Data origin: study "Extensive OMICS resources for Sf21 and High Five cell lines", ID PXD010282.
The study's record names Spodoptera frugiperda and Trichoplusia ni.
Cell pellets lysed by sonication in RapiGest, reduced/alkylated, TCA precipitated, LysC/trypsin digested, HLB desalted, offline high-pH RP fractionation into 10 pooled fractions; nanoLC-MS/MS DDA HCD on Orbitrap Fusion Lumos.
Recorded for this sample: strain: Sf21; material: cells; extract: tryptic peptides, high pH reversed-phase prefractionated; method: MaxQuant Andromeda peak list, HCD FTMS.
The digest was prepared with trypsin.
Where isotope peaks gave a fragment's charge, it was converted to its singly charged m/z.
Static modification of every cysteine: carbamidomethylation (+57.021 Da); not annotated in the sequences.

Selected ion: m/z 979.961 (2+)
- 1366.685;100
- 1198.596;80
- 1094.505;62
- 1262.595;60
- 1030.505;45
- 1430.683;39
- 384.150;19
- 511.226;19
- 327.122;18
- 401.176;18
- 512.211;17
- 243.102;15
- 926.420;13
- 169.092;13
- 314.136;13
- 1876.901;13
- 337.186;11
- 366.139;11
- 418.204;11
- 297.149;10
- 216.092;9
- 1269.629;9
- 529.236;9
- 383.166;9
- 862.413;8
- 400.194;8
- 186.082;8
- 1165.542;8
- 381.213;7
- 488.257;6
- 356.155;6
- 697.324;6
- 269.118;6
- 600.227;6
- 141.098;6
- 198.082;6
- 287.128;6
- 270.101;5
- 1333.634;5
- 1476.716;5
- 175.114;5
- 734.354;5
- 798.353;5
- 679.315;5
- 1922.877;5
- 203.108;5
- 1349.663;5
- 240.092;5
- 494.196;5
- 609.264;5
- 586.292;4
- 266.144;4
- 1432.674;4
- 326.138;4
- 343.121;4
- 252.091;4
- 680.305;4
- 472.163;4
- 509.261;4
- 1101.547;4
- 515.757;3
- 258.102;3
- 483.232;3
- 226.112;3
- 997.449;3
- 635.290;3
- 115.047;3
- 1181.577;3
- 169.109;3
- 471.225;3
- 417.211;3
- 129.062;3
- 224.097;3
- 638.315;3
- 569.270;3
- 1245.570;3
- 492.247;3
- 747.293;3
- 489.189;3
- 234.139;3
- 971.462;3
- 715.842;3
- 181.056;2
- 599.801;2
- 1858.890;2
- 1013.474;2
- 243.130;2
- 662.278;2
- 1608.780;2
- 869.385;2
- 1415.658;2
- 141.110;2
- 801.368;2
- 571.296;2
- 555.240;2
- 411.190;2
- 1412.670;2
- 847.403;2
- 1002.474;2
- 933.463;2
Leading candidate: QSAGGQPAPAPAGAYM(ox)AQNR
Certainty: 99%
Theoretical neutral mass: 1957.9065 Da | Backbone bonds with an ion: 12 of 19 | Neutral mass: 1957.907 Da | Order not fixed by the main ion series: Q1-G5, A17-R20
Fragment ions: 337.19 -> int PAPA | 383.17 -> b5-H2O | 384.15 -> b5-NH3 | 400.19 -> y3-NH3 | 401.18 -> b5 | 471.23 -> y4-NH3 | 488.26 -> y4 | 511.23 -> b6-H2O | 512.21 -> b6-NH3 | 529.24 -> b6 | 571.30 -> y5-CH4SO | 609.26 -> b7-NH3 | 635.29 -> y5 | 679.32 -> b8-H2O | 680.31 -> b8-NH3 | 697.32 -> b8 | 715.84 -> y14++ | 734.35 -> y6-CH4SO | 798.35 -> y6 | 847.40 -> b10-H2O | 862.41 -> y8-CH4SO | 869.39 -> y7 | 926.42 -> y8 | 997.45 -> y9 | 1030.51 -> y10-CH4SO | 1094.51 -> y10 | 1101.55 -> y11-CH4SO | 1165.54 -> y11 | 1198.60 -> y12-CH4SO | 1245.57 -> y12-NH3 | 1262.60 -> y12 | 1269.63 -> y13-CH4SO | 1333.63 -> y13 | 1366.69 -> y14-CH4SO | 1430.68 -> y14 | 1608.78 -> y17-CH4SO